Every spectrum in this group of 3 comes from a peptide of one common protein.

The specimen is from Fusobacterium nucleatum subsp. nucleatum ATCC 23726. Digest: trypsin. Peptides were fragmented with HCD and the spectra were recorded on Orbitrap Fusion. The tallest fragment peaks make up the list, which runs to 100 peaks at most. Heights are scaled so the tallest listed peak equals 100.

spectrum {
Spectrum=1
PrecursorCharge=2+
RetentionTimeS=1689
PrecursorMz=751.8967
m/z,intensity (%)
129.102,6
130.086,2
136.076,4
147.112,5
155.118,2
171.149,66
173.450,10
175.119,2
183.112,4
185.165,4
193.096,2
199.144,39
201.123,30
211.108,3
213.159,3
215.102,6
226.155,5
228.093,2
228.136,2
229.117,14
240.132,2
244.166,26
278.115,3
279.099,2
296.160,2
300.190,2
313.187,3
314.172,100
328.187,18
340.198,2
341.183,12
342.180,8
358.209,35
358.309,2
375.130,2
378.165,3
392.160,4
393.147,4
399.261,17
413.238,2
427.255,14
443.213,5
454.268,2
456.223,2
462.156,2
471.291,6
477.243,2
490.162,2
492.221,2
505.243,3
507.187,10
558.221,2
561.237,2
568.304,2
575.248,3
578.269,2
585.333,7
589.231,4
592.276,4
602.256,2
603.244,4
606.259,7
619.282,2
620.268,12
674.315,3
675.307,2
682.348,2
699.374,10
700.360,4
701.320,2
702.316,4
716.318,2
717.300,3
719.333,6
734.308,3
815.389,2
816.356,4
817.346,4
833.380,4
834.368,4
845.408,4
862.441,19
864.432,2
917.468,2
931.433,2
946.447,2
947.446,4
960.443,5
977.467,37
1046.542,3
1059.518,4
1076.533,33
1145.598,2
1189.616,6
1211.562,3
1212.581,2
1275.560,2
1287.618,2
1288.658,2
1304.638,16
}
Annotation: {"y1-18": 129.102, "y1-17": 130.086, "imm. Y": 136.076, "y1": 147.112, "a2": 171.149, "int IV-28": 185.165, "b2": 199.144, "int DI-28": 201.123, "int IV": 213.159, "int VD": 215.102, "y2-18": 226.155, "int DI": 229.117, "y2": 244.166, "int YN": 278.115, "int DY": 279.099, "b3-18": 296.160, "b3": 314.172, "int VDI": 328.187, "y3-18": 340.198, "y3-17": 341.183, "y3": 358.209, "int VDY": 378.165, "a4": 399.261, "b4": 427.255, "int DIVD": 443.213, "y4-17": 454.268, "int NNIN": 456.223, "y4": 471.291, "int YNNI": 505.243, "y5-17": 568.304, "y5": 585.333, "y6-17": 682.348, "y6": 699.374, "y7-17": 845.408, "y7": 862.441, "y8-17": 960.443, "y8": 977.467, "y9-17": 1059.518, "y9": 1076.533, "y10": 1189.616, "y11-17": 1287.618, "y11": 1304.638}
Top hit: VVDIVDYNNINPK - 0.99

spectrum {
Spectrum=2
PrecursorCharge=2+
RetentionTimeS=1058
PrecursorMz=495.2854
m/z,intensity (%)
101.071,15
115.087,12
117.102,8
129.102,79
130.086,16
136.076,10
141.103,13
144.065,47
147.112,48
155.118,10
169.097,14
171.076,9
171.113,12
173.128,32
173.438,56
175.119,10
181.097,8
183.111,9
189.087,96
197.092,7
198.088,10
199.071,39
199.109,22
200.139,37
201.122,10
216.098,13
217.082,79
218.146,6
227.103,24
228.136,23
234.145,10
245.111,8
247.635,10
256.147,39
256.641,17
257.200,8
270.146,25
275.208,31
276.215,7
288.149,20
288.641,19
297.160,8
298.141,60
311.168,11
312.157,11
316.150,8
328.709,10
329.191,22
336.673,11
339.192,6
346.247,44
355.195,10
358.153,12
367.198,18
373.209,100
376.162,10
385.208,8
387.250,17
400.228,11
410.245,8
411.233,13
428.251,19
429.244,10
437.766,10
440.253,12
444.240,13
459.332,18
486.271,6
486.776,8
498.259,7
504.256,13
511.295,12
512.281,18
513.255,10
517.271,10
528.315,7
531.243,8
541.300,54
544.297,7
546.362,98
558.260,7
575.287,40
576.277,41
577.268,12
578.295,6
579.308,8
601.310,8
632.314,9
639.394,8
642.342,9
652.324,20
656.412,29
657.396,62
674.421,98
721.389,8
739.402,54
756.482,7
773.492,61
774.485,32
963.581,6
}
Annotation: {"imm. Q": 101.071, "y1-18": 129.102, "y1-17": 130.086, "y1": 147.112, "a2": 189.087, "b2-18": 199.071, "b2": 217.082, "y2-18": 257.200, "y2": 275.208, "b3-18": 298.141, "b3": 316.150, "y6-18(2+)": 328.709, "y3": 346.247, "y7(2+)": 387.250, "int VQSI": 428.251, "y8(2+)": 437.766, "y4": 459.332, "prec-18(2+)": 486.271, "prec-17(2+)": 486.776, "b5": 531.243, "y5": 546.362, "y6-18": 656.412, "y6-17": 657.396, "y6": 674.421, "y7": 773.492}
Top hit: DTVQSIAKK - 0.99

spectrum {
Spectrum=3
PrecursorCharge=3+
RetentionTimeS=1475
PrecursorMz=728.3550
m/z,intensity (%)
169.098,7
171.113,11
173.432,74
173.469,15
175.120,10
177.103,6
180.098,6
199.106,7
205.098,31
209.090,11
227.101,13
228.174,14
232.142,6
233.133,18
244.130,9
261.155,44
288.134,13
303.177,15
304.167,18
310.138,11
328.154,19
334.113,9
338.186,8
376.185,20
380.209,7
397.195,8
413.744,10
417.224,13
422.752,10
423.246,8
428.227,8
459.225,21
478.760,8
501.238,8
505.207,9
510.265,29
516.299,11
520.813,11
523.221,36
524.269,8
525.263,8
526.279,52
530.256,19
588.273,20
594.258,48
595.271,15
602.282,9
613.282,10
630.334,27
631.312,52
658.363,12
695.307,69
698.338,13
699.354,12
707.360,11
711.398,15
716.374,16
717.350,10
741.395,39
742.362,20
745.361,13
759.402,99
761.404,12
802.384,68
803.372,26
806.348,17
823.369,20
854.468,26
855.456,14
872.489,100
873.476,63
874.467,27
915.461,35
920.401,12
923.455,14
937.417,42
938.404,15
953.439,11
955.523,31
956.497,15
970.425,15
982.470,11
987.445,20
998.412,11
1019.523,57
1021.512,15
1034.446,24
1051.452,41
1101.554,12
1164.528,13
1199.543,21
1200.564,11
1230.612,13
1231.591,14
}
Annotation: {"a2": 177.103, "b2": 205.098, "int PE": 227.101, "y2-17": 244.130, "y2": 261.155, "b3": 304.167, "int PET": 328.154, "y3": 376.185, "b7(2+)": 380.209, "b8-17(2+)": 428.227, "y4-64": 459.225, "y4-18": 505.207, "b9(2+)": 510.265, "y4": 523.221, "y5-64": 530.256, "int PETIM(ox)": 588.273, "y5": 594.258, "y6-64": 631.312, "b6": 658.363, "y6": 695.307, "b7-18": 741.395, "b7": 759.402, "y7-17": 806.348, "y7": 823.369, "b8-18": 854.468, "b8-17": 855.456, "b8": 872.489, "y8": 937.417, "b17-17(2+)": 953.439, "b9-64": 955.523, "b9": 1019.523, "y9-17": 1034.446, "y9": 1051.452, "y10": 1164.528}
Top hit: FGVKPETIM(ox)INNQTAM(ox)DNK - 0.99

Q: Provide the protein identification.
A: Peptidase, M23 family (HMPREF0397_0565, D5RBI0).

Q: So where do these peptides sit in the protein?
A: DTVQSIAKK (99-107), FGVKPETIMINNQTAMDNK (108-126), VVDIVDYNNINPK (162-174).

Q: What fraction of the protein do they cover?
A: Sequence coverage: 41/372 residues, 11%.